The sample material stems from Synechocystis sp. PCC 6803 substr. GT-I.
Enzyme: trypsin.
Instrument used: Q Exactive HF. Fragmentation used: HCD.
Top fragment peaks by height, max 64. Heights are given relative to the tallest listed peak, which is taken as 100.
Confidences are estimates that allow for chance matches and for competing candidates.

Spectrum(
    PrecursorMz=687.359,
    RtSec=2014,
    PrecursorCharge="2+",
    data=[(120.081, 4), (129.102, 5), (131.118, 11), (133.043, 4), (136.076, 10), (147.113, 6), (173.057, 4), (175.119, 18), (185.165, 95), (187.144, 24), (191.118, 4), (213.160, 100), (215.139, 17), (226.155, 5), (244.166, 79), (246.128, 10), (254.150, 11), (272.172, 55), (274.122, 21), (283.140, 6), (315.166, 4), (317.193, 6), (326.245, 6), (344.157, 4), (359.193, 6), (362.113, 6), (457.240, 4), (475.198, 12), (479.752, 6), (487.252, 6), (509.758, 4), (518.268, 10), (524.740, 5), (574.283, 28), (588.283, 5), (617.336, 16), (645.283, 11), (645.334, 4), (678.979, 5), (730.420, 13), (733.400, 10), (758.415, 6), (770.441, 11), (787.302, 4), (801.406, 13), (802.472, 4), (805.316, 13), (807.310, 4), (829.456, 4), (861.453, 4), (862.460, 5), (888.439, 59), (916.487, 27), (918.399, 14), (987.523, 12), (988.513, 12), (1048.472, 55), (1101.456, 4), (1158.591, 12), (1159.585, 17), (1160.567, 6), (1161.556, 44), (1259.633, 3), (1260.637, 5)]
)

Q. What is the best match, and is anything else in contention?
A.
  LVIC(+57.02)SNISQDPK, firm, 99%

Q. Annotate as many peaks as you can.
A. 147.113 -> y1, 244.166 -> y2, 359.193 -> y3, 487.252 -> y4, 574.283 -> y5, 801.406 -> y7, 888.439 -> y8, 1048.472 -> y9, 524.740 -> y9^2+, 1161.556 -> y10, 1260.637 -> y11, 213.160 -> b2, 326.245 -> b3, 129.102 -> y1-H2O, 226.155 -> y2-H2O, 185.165 -> a2, 246.128 -> internal IC(+57.02)-CO, 274.122 -> internal IC(+57.02), 315.166 -> internal SNI, 362.113 -> internal C(+57.02)SN, 475.198 -> internal IC(+57.02)SN, 133.043 -> imm(C(cam))

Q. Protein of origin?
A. Sll0267 protein (sll0267, P74400), residues 929 to 940.

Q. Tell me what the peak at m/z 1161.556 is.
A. At m/z 1161.556 the ion is y10, which denotes the last 10 residues (ICSNISQDPK), charge 1+.

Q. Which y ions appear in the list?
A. y1, y2, y3, y4, y5, y7, y8, y9, y10 and y11.

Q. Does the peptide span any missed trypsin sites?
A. No, none.